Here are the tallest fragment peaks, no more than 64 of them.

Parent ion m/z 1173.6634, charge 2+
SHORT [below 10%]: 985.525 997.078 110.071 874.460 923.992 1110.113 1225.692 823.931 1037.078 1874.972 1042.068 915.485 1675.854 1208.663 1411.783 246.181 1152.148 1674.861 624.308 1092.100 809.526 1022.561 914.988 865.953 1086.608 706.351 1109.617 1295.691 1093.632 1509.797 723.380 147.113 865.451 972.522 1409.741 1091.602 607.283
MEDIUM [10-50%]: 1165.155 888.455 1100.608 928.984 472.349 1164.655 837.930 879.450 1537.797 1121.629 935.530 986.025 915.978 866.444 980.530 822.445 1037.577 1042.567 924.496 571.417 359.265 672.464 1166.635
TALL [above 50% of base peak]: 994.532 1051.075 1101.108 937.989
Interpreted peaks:
147.113: y1 +K
246.181: y2 +V
359.265: y3 +L
472.349: y4 +L
571.417: y5 +V
672.464: y6 +T
809.526: y7 +H
1225.692: y12
1411.783: y14 +SV
997.078: y19²⁺
624.308: b5
723.380: b6 +V
822.445: b7 +V
935.530: b8 +L
1022.561: b9 +S
1121.629: b10 +V
1208.663: b11 +S
1295.691: b12 +S
1409.741: b14 +GG
1537.797: b15 +Q
1674.861: b16 +H
837.930: b16²⁺
888.455: b17²⁺ +T
1874.972: b18 +V
937.989: b18²⁺
994.532: b19²⁺ +L
1051.075: b20²⁺ +L
1100.608: b21²⁺ +V
607.283: b5-NH3
706.351: b6-NH3
879.450: b17-H2O²⁺
928.984: b18-H2O²⁺
985.525: b19-H2O²⁺
986.025: b19-NH3²⁺
1042.068: b20-H2O²⁺
1042.567: b20-NH3²⁺
1091.602: b21-H2O²⁺
1092.100: b21-NH3²⁺
1093.632: a10
1509.797: a15
1164.655: precursor-H2O²⁺
1165.155: precursor-NH3²⁺
110.071: immonium H
1101.108: b21²⁺ isotope
1675.854: b16 isotope
Rank 1: [Gln->pyro-Glu]-QLENRVVLSVSSGGQHTVLLVK - 99%
Modified residues: cyclisation to pyroglutamate on the N-terminus
Elemental formula: C103H176N30O32
Calculated monoisotopic mass: 2345.3067 Da
Precursor error: +2.4 ppm
Cleavages seen: 17 of 21
Measured neutral mass: 2345.312 Da

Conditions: The sample derives from Homo sapiens. Proteolytic enzyme: trypsin. Fragmented by HCD.